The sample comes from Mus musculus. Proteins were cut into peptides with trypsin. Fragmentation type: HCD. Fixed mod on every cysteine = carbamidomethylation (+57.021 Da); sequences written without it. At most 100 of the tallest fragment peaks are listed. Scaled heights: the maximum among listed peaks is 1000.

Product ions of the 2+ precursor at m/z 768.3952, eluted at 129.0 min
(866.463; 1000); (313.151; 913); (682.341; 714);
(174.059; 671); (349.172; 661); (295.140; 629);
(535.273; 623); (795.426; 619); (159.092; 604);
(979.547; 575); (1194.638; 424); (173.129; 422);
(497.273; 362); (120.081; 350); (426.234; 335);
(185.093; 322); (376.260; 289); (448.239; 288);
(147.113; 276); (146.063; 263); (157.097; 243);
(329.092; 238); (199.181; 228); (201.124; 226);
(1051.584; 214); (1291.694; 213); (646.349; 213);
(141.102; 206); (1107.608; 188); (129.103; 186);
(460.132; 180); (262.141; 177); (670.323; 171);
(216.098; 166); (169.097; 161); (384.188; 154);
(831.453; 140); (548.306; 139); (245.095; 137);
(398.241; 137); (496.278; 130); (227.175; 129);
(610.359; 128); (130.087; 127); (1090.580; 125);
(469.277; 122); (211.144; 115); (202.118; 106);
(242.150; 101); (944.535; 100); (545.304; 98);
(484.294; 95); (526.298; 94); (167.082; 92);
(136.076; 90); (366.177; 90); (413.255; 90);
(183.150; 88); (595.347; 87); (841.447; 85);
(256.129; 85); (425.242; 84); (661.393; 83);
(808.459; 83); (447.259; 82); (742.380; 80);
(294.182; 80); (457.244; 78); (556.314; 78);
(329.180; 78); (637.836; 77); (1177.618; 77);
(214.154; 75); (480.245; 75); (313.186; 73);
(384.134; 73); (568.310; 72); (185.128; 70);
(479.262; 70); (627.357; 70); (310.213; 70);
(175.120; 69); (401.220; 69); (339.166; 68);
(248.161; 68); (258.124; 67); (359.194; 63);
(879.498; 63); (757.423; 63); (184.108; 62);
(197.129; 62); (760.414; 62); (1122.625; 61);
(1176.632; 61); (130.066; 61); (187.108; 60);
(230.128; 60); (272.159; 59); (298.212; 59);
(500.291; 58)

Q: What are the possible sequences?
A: (+42.01)-MAPSQLALFSVSDK (confidence 99%)

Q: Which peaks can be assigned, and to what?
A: 120.081 is immonium F, 129.103 is y1-H2O+, 130.087 is y1-NH3+, 141.102 is int(AP-CO), 146.063 is a1+, 147.113 is y1+, 157.097 is int(PS-CO), 167.082 is int(PS-H2O), 169.097 is int(AP), 174.059 is b1+, 185.093 is int(PS), 185.128 is int(LA), 187.108 is int(SV), 214.154 is int(QL-CO), 216.098 is int(SQ), 242.150 is int(QL), 245.095 is b2+, 256.129 is int(APS), 262.141 is y2+, 295.140 is int(PSQ-H2O), 298.212 is int(LAL), 313.151 is int(PSQ), 313.186 is int(QLA), 329.180 is int(SQL), 349.172 is y3+, 384.188 is int(APSQ), 426.234 is int(PSQL), 447.259 is int(LFSV), 448.239 is y4+, 497.273 is int(PSQLA), 535.273 is y5+, 545.304 is y10-H2O++, 610.359 is int(PSQLAL), 637.836 is y12-NH3++, 646.349 is y12++, 670.323 is b6+, 682.341 is y6+, 795.426 is y7+, 866.463 is y8+, 979.547 is y9+, 1090.580 is y10-NH3+, 1107.608 is y10+, 1176.632 is y11-H2O+, 1177.618 is y11-NH3+, 1194.638 is y11+, 1291.694 is y12+

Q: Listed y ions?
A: y1, y2, y3, y4, y5, y6, y7, y8, y9, y10, y11 and y12.

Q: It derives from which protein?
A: Bifunctional purine biosynthesis protein ATIC (Atic, Q9CWJ9), residues 1 to 14.

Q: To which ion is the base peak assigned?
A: It is y8+ at m/z 866.463: the last 8 residues (ALFSVSDK), charge 1+.

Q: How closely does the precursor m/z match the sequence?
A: Compared with the calculated m/z (768.3923), the error amounts to +3.7 ppm.